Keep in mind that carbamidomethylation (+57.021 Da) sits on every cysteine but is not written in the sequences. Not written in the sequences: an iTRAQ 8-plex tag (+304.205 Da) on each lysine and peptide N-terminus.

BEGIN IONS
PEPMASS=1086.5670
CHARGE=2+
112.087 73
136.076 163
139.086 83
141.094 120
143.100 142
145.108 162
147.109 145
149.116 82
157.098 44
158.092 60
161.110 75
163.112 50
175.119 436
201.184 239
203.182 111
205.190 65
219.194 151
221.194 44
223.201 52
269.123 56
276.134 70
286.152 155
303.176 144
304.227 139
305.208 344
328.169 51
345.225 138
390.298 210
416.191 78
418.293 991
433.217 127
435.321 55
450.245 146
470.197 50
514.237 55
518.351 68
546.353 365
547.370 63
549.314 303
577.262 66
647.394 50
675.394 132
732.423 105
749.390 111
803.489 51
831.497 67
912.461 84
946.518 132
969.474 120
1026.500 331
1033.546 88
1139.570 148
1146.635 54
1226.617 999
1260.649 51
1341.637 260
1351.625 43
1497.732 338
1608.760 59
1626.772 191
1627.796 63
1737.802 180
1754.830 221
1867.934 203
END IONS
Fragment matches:
112.087 → imm R-NH3
136.076 → imm Y
157.098 → int(GV)
158.092 → y1-NH3
175.119 → y1
276.134 → int(FQ)
286.152 → y2-NH3
303.176 → y2
390.298 → a1
418.293 → b1
433.217 → y3-NH3
450.245 → y3
518.351 → a2
546.353 → b2
549.314 → y4
647.394 → a3
675.394 → b3
732.423 → b4
749.390 → y6
803.489 → a5
831.497 → b5
912.461 → y7
946.518 → b6
969.474 → y8
1026.500 → y9
1033.546 → b7
1139.570 → y10
1146.635 → b8
1226.617 → y11
1260.649 → b10
1341.637 → y12
1497.732 → y14
1608.760 → y15-H2O
1626.772 → y15
1737.802 → y16-NH3
1754.830 → y16
Candidates:
  IQEGVDSLGGYAEVFQR [confident]
Explained intensity: 71%
From protein: Acetyl-coenzyme A carboxylase carboxyl transferase subunit beta domain-containing protein (PTTT1_LOCUS11168, A0A8J9X1Y7)
Location: 208-224
Measured neutral mass: 2171.119 Da

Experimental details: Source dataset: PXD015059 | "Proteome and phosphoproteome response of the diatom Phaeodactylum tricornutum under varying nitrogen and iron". Sample species: Phaeodactylum tricornutum. Experimental condition: material: cells. Peptides were produced with trypsin as the protease. Instrument = LTQ Orbitrap Velos.